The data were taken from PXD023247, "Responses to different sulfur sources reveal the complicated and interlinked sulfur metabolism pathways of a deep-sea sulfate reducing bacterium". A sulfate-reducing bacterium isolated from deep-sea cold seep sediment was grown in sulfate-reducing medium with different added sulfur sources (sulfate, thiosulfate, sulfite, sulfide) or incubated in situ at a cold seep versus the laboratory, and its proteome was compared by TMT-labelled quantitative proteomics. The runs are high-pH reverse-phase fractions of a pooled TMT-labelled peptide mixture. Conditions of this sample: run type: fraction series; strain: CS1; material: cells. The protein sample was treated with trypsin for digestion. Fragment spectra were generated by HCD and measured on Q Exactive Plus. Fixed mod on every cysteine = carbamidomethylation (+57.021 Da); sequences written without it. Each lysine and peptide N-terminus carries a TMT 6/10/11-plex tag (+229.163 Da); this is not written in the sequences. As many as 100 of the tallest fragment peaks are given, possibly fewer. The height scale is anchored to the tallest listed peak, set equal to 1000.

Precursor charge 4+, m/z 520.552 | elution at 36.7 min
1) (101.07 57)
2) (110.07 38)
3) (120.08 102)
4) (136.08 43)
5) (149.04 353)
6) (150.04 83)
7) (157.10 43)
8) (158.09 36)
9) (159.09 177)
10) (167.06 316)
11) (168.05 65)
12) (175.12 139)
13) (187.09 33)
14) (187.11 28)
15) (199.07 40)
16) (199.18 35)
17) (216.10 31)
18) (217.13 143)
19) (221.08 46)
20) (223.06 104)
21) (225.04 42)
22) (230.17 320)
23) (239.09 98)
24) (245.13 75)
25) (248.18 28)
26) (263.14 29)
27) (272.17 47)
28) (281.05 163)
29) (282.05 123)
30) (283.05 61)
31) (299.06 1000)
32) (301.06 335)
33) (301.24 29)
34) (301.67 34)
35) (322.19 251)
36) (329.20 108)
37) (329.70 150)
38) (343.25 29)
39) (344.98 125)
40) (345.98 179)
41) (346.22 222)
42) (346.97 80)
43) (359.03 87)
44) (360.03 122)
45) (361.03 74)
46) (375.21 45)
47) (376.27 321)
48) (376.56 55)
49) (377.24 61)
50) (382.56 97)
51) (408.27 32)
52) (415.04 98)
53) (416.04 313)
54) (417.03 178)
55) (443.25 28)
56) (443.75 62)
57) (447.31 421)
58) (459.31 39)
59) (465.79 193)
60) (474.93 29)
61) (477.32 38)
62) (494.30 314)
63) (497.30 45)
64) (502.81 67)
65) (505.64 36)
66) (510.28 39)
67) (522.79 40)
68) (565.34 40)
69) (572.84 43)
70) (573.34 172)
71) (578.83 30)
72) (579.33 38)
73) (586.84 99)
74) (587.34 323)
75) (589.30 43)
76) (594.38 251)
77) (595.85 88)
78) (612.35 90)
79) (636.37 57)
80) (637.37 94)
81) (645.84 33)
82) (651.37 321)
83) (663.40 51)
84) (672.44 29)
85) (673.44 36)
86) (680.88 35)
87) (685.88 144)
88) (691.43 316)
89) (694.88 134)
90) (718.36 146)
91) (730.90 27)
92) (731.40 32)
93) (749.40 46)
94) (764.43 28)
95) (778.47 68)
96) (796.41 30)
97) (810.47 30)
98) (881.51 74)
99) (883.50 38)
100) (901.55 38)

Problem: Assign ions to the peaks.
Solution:
- imm. Q, 101.07
- imm. F, 120.08
- imm. W, 159.09
- tag ion, 230.17
- a1, 301.24
- y4^2, 346.22
- y1, 376.27
- b3^2, 408.27
- y2, 447.31
- b4^2, 465.79
- b5^2, 494.30
- b6-NH3^2, 578.83
- b6-NH3^2 M+1, 579.33
- b6^2, 587.34
- y3, 594.38
- b7^2, 651.37
- b8-H2O^2, 685.88
- y4, 691.43
- b8^2, 694.88
- y5, 778.47

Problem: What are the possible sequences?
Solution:
- VKEDGWQSPFAK [very high, 99%]

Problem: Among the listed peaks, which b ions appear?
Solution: b3, b4, b5, b6, b7 and b8.

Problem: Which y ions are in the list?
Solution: y1, y2, y3, y4 and y5.